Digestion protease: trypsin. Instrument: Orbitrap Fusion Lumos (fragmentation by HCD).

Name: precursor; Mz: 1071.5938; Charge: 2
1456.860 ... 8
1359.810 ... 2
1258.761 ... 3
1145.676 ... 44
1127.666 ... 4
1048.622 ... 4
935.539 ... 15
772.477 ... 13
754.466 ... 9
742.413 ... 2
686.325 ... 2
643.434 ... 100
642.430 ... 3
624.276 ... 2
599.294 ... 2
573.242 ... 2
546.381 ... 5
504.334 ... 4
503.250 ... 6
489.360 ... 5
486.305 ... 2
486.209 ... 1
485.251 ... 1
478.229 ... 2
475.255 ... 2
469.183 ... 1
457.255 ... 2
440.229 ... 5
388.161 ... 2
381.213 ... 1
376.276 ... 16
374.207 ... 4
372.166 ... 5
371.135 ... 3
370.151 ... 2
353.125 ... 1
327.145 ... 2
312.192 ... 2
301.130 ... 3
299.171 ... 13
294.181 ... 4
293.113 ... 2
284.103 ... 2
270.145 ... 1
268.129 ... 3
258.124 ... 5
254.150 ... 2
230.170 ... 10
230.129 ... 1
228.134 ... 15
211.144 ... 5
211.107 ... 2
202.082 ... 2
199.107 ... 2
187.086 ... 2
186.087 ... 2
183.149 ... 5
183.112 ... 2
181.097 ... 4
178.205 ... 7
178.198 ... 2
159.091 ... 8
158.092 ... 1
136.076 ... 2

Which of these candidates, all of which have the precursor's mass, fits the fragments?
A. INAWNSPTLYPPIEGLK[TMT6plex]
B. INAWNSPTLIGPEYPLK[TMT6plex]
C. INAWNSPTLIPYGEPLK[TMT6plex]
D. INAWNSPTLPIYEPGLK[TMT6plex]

Option D. How many b and y ions match? 12 for A, 11 for B, 13 for C and 16 for D.

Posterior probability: 99%
Fragment matches: 376.276 y1, 489.360 y2, 546.381 y3, 643.434 y4, 772.477 y5, 935.539 y6, 1048.622 y7, 1145.676 y8, 1258.761 y9, 1359.810 y10, 1456.860 y11, 228.134 b2, 299.171 b3, 485.251 b4, 599.294 b5, 686.325 b6, 754.466 y5-18, 1127.666 y8-18, 211.107 b2-17, 457.255 a4, 158.092 internal-NA-28, 181.097 internal-PT-18, 183.149 internal-LP-28, 186.087 internal-NA, 199.107 internal-PT, 202.082 internal-NS, 211.144 internal-LP, 230.129 internal-AW-28, 258.124 internal-AW, 293.113 internal-YE, 294.181 internal-PTL-18, 301.130 internal-WN, 312.192 internal-PTL, 370.151 internal-WNS-18, 372.166 internal-NAW, 374.207 internal-PIY, 388.161 internal-WNS, 486.209 internal-NAWN, 503.250 internal-PIYE, 136.076 Y immonium, 159.091 W immonium, 230.170 intact tag